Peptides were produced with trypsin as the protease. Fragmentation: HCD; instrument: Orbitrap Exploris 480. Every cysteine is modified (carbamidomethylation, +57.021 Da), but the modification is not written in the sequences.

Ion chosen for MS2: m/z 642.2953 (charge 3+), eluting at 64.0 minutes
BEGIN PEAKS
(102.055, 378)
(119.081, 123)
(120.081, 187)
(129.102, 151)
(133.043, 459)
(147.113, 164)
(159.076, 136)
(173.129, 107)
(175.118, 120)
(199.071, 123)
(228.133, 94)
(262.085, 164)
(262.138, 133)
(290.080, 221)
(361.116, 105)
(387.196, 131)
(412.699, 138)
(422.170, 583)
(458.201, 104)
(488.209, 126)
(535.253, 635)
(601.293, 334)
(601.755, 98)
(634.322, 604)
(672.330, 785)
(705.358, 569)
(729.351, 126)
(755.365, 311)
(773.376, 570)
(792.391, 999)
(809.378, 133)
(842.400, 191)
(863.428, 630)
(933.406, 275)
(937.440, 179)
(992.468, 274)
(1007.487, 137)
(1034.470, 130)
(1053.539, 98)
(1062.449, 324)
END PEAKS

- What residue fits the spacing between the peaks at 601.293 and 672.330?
  Spacing 71.037 -> alanine (A), residue mass 71.037.

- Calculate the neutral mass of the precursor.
  1923.864 Da, obtained as 3 × (m/z − 1.00728).

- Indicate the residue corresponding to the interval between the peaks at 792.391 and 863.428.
  For a gap of 71.037, the match is alanine (A), with residue mass 71.037.

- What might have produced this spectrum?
  SRDELATCEASAVICDK
Chance of being right: 99%

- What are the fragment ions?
  m/z 147.113: y(1)
m/z 262.138: y(2)
m/z 422.170: y(3)
m/z 535.253: y(4)
m/z 634.322: y(5)
m/z 705.358: y(6)
m/z 792.391: y(7)
m/z 863.428: y(8)
m/z 992.468: y(9)
m/z 488.209: b(4)
m/z 601.293: b(5)
m/z 672.330: b(6)
m/z 773.376: b(7)
m/z 387.196: b(7)^2
m/z 933.406: b(8)
m/z 1062.449: b(9)
m/z 129.102: y(1)-H2O
m/z 755.365: b(7)-H2O
m/z 458.201: b(8)-H2O^2
m/z 601.755: b(11)-H2O^2
m/z 159.076: internal AS
m/z 262.085: internal TC
m/z 290.080: internal CE
m/z 361.116: internal CEA
m/z 102.055: imm(E)
m/z 133.043: imm(C(cam))

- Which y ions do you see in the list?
  y1, y2, y3, y4, y5, y6, y7, y8 and y9.

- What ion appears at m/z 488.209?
  That peak, m/z 488.209, is b(4): the first 4 residues (SRDE), charge 1+.

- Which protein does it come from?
  UDP-3-O-acylglucosamine N-acyltransferase (lpxD, Q1MH46, Rhizobium johnstonii), residues 58 to 74; number of other genes with the same peptide: 1.

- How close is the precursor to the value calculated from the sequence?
  The mass error is -1.3 ppm, as the calculated m/z is 642.2962.